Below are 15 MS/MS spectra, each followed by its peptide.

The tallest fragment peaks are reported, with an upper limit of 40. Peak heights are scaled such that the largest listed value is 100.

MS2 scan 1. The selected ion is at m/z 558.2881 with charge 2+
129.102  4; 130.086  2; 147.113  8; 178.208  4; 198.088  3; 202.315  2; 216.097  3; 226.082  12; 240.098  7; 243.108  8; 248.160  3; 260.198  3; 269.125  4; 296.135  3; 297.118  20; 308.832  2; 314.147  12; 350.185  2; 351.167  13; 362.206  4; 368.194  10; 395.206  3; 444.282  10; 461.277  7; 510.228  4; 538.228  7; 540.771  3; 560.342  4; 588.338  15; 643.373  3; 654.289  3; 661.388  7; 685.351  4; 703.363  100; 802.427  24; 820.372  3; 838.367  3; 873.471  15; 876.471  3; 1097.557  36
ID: [Gln->pyro-Glu]-QQTNTVVNTK - probable
Explained intensity: 16%
Observed mass: 1114.562 Da
Peak identities: y1 (147.113), y2 (248.160), y3 (362.206), y4 (461.277), y5 (560.342), y6 (661.388), y8 (876.471), b2 (240.098), y1-H2O (129.102), y1-NH3 (130.086), y6-H2O (643.373), b5-H2O (538.228)

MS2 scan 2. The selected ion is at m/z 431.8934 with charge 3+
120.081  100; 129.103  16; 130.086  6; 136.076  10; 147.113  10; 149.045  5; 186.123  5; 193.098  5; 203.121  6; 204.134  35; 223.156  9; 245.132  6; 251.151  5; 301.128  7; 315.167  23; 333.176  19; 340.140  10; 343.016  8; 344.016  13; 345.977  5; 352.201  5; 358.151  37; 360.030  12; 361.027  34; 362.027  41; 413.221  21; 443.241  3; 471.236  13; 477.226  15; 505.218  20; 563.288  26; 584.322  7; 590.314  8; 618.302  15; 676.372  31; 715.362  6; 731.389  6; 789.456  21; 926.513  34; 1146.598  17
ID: FGYHIIMVEGK - secure
Explained intensity: 72%
Observed mass: 1292.658 Da
Peak identities: y1 (147.113), y2 (204.134), y3 (333.176), y5 (563.288), y6 (676.372), y7 (789.456), y8 (926.513), y10 (1146.598), b4 (505.218), b5 (618.302), b6 (731.389), y1-H2O (129.103), y1-NH3 (130.086), y2-H2O (186.123), y3-H2O (315.167), a4 (477.226), int(HI-CO) (223.156), int(IM) (245.132), int(HI) (251.151), int(YH) (301.128), int(GYH) (358.151), int(GYHI) (471.236), immonium F (120.081), immonium Y (136.076)

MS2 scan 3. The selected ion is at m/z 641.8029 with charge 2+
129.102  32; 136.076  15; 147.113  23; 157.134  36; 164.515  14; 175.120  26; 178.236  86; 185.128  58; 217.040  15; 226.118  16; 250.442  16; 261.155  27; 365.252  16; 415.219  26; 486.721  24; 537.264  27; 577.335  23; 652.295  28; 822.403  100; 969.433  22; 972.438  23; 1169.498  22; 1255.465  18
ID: IAEM[Oxidation]GLDEFNK - secure
Explained intensity: 54%
Observed mass: 1281.591 Da
Peak identities: y1 (147.113), y2 (261.155), y4 (537.264), y5 (652.295), y7 (822.403), y8 (969.433), y10 (1169.498), b2 (185.128), y1-H2O (129.102), a2 (157.134)

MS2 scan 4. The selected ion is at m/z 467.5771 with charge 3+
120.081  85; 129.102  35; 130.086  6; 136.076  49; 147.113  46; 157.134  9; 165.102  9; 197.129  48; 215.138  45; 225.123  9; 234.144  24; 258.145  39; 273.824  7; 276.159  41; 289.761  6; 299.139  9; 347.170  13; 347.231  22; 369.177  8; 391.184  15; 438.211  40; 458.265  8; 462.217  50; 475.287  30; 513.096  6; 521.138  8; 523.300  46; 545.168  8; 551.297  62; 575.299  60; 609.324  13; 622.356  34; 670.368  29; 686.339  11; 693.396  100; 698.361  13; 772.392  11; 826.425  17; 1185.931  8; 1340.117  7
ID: AATHGIFQLADEK - secure
Explained intensity: 55%
Observed mass: 1399.709 Da
Peak identities: y1 (147.113), y2 (276.159), y3 (391.184), y4 (462.217), y5 (575.299), b5 (438.211), b6 (551.297), b7 (698.361), b8 (826.425), y1-H2O (129.102), y1-NH3 (130.086), y2-H2O (258.145), y6-NH3 (686.339), a6 (523.300), a7 (670.368), immonium F (120.081)

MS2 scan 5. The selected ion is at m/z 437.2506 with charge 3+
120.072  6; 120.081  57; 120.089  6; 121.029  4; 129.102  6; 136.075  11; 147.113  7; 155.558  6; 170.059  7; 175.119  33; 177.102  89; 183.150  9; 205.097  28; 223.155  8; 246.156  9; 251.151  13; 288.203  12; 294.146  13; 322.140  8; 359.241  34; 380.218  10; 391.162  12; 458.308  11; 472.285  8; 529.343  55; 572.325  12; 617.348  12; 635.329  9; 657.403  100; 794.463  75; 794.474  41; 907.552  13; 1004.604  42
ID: GFTPLHQAVIAR - secure
Explained intensity: 75%
Observed mass: 1308.730 Da
Peak identities: y1 (175.119), y2 (246.156), y3 (359.241), y4 (458.308), y5 (529.343), y6 (657.403), y7 (794.463), y8 (907.552), y9 (1004.604), b2 (205.097), b6-H2O (635.329), a2 (177.102), int(LH-CO) (223.155), int(LH) (251.151), immonium F (120.081)

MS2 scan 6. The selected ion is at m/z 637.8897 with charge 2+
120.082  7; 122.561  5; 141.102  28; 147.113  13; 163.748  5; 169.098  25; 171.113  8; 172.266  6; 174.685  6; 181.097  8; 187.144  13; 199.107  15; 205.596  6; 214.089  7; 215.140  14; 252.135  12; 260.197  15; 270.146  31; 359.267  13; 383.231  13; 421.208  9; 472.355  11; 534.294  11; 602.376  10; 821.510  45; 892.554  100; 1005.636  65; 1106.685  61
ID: APTLASYVIVLK - secure
Explained intensity: 91%
Observed mass: 1273.765 Da
Peak identities: y1 (147.113), y2 (260.197), y3 (359.267), y4 (472.355), y7 (821.510), y8 (892.554), y9 (1005.636), y10 (1106.685), y11++ (602.376), b2 (169.098), b3 (270.146), b4 (383.231), b3-H2O (252.135), a2 (141.102), int(PT-CO) (171.113), int(PT-H2O) (181.097), int(TL-CO) (187.144), int(PT) (199.107), int(TL) (215.140), int(ASYV) (421.208)

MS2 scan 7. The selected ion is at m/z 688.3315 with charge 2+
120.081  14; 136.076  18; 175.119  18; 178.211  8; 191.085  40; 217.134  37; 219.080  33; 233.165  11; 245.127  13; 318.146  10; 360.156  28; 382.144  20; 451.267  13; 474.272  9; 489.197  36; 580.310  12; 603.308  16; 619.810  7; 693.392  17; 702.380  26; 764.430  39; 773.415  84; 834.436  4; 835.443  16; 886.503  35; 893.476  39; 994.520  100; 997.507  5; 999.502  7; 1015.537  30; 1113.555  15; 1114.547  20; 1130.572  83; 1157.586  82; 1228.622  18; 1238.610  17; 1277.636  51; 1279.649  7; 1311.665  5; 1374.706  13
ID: M[Oxidation]AYTEAIEYLR - secure
Explained intensity: 44%
Observed mass: 1374.648 Da
Peak identities: y1 (175.119), y3 (451.267), y4 (580.310), y5 (693.392), y6 (764.430), y7 (893.476), y8 (994.520), y9 (1157.586), y10 (1228.622), b2 (219.080), b3 (382.144), b3-CH4SO (318.146), a2 (191.085), immonium Y (136.076)

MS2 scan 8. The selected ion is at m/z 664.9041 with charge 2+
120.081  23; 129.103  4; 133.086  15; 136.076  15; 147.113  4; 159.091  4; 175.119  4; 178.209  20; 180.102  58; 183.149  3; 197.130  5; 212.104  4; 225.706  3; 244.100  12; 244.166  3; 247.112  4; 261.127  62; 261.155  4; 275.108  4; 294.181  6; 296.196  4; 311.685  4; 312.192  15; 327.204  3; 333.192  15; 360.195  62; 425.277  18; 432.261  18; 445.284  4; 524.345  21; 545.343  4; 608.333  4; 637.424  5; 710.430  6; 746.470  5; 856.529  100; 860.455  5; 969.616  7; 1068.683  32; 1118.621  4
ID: LM[Oxidation]VIPTIIVWK - secure
Explained intensity: 65%
Observed mass: 1327.794 Da
Peak identities: y1 (147.113), y2 (333.192), y3 (432.261), y4 (545.343), y7 (856.529), y8 (969.616), y9 (1068.683), b2 (261.127), b3 (360.195), y1-H2O (129.103), b2-CH4SO (197.130), b3-CH4SO (296.196), int(M[Oxidation]V) (247.112), int(IPT-H2O) (294.181), int(IPT) (312.192), int(IPTI) (425.277), int(PTIIV) (524.345), immonium W (159.091)

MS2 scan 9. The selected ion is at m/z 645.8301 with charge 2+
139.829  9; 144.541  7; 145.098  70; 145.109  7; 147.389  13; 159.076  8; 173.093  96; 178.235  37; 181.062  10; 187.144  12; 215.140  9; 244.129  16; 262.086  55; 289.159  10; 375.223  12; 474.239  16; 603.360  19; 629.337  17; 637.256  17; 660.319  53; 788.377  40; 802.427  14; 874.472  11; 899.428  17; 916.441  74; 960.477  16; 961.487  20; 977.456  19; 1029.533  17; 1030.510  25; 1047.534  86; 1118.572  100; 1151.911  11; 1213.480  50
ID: TAASSANDVVLDK - probable
Explained intensity: 52%
Observed mass: 1289.646 Da
Peak identities: y3 (375.223), y7 (802.427), y10 (1047.534), y11 (1118.572), b2 (173.093), b3 (244.129), b10 (916.441), b11 (1029.533), y10-NH3 (1030.510), a2 (145.098), int(AS) (159.076)

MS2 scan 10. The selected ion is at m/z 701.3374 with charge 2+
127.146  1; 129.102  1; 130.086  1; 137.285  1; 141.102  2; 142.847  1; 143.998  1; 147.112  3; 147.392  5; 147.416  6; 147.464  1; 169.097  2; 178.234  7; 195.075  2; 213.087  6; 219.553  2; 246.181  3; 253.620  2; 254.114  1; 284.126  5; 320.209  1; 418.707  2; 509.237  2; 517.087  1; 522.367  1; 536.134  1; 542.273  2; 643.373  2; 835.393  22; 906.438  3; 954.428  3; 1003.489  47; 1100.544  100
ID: ETAPPANENMTVK - secure
Explained intensity: 82%
Observed mass: 1400.660 Da
Peak identities: y1 (147.112), y2 (246.181), y7 (835.393), y8 (906.438), y9 (1003.489), y10 (1100.544), y1-H2O (129.102), y1-NH3 (130.086), b2-H2O (213.087), b3-H2O (284.126), int(AP-CO) (141.102), int(AP) (169.097), int(PPANE) (509.237)

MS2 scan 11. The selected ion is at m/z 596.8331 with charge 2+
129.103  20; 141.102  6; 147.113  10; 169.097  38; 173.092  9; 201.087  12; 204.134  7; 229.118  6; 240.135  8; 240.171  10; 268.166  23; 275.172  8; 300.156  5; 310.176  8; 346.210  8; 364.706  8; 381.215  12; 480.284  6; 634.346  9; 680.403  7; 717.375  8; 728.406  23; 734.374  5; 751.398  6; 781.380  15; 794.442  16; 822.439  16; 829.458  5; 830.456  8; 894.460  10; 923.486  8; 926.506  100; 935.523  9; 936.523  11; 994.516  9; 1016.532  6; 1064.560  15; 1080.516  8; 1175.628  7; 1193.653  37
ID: KEIAEYIAAGK - secure
Explained intensity: 23%
Observed mass: 1191.652 Da
Peak identities: y1 (147.113), y2 (204.134), y3 (275.172), y4 (346.210), y7 (751.398), y8 (822.439), y9 (935.523), y10 (1064.560), b6 (734.374), y1-H2O (129.103), b2-H2O (240.135), y9 M+1 (936.523)

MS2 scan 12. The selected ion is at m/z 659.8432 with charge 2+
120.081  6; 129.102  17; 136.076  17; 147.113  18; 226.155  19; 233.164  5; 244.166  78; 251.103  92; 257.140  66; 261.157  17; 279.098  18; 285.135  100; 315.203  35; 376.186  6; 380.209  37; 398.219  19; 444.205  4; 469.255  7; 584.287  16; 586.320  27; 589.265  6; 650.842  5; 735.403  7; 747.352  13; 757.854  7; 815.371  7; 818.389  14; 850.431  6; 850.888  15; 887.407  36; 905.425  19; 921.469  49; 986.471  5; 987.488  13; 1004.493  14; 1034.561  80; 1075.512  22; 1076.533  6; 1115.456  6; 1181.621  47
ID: HFIADYASVAPK - secure
Explained intensity: 89%
Observed mass: 1317.672 Da
Peak identities: y1 (147.113), y2 (244.166), y3 (315.203), y7 (735.403), y8 (850.431), y9 (921.469), y10 (1034.561), y11 (1181.621), b2 (285.135), b3 (398.219), b4 (469.255), b5 (584.287), b6 (747.352), b7 (818.389), b9 (1004.493), b10 (1075.512), y1-H2O (129.102), y2-H2O (226.155), b3-H2O (380.209), b8-H2O (887.407), b8-H2O++ (444.205), b9-H2O (986.471), a2 (257.140), parent-H2O++ (650.842), int(FI-CO) (233.164), int(DY-CO) (251.103), int(FI) (261.157), int(DY) (279.098), immonium F (120.081), immonium Y (136.076)

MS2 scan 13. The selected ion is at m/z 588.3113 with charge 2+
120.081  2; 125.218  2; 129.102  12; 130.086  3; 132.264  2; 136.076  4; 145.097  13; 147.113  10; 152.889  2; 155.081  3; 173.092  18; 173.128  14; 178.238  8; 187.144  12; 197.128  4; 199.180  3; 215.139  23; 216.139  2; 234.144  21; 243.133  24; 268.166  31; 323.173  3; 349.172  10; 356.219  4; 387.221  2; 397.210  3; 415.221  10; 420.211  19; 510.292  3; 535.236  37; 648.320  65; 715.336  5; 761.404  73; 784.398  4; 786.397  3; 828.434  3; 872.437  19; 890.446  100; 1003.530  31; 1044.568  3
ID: ATIEIIDADSK - secure
Explained intensity: 91%
Observed mass: 1174.608 Da
Peak identities: y1 (147.113), y2 (234.144), y3 (349.172), y4 (420.211), y5 (535.236), y6 (648.320), y7 (761.404), y8 (890.446), y9 (1003.530), b2 (173.092), b4 (415.221), y1-H2O (129.102), y1-NH3 (130.086), y8-H2O (872.437), b2-H2O (155.081), b3-H2O (268.166), b4-H2O (397.210), b5-H2O (510.292), a2 (145.097), a4 (387.221), int(TI-CO) (187.144), int(TI-H2O) (197.128), int(TI) (215.139), int(IE) (243.133), int(IEI) (356.219), int(TI) M+1 (216.139)

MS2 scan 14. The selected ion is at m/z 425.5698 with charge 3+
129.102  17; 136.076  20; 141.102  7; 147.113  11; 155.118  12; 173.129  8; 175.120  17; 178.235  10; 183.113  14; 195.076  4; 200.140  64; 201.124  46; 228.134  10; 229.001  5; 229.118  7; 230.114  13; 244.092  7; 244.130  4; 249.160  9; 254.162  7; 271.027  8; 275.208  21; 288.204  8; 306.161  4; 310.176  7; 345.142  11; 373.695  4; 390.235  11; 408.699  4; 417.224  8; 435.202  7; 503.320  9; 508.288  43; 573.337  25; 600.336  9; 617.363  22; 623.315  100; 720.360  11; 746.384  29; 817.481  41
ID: TQDISLNLDKK - secure
Explained intensity: 24%
Observed mass: 1273.688 Da
Peak identities: y1 (147.113), y2 (275.208), y3 (390.235), y4 (503.320), y5 (617.363), y7 (817.481), b2 (230.114), b3 (345.142), y1-H2O (129.102), y5-NH3 (600.336)

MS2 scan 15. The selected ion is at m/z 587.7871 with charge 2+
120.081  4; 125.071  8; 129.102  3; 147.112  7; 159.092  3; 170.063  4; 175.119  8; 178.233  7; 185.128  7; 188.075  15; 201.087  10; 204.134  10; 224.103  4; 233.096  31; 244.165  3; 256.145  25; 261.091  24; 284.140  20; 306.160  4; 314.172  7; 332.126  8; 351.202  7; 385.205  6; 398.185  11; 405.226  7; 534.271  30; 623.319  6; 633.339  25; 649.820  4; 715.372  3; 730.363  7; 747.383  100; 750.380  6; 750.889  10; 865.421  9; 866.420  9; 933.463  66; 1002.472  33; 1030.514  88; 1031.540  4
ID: GSPWNVEVMR - secure
Explained intensity: 62%
Observed mass: 1173.560 Da
Peak identities: y1 (175.119), y2 (306.160), y3 (405.226), y4 (534.271), y5 (633.339), y6 (747.383), y7 (933.463), y8 (1030.514), y6-NH3 (730.363), b3-H2O (224.103), int(PW-CO) (256.145), int(PW) (284.140), int(PWN) (398.185), immonium W (159.092)

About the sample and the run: The study's record names Spodoptera frugiperda and Trichoplusia ni. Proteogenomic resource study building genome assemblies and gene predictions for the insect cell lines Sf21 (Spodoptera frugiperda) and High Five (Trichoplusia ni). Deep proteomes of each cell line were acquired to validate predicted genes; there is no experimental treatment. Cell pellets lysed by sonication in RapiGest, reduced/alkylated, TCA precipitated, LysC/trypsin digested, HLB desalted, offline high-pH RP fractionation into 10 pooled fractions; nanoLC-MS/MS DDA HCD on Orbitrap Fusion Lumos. Enzyme: trypsin. Fragment peaks have been charge-reduced to 1+ wherever their charge could be determined.